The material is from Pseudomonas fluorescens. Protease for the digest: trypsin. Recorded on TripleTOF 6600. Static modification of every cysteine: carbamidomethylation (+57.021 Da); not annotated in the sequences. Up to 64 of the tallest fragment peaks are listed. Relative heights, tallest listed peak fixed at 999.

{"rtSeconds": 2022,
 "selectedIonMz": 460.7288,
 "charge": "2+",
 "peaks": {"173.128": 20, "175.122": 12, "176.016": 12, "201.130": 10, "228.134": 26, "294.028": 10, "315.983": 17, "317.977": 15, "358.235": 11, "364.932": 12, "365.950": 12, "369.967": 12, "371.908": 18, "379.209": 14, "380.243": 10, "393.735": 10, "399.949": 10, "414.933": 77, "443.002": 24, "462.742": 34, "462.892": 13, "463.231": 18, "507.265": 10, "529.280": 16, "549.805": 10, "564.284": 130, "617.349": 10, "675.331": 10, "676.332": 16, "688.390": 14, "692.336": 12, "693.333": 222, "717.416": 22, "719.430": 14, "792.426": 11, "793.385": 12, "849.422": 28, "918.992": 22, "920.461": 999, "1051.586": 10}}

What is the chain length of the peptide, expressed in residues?
The peptide is 9 residues long.

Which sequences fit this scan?
AGVEGQGFR (confidence 90%)

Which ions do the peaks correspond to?
* 920.461 = precursor
* 693.333 = y6
* 564.284 = y5
* 849.422 = y8
* 228.134 = b3
* 379.209 = y3
* 175.122 = y1
* 507.265 = y4
* 675.331 = y6-H2O

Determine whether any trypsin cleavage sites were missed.
No missed cleavages.

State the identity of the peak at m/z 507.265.
The peak at m/z 507.265 is assigned to y4, which represents the last 4 residues (QGFR), charge 1+.

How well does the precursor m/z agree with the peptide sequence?
Computed m/z 460.7329, giving -8.8 ppm error.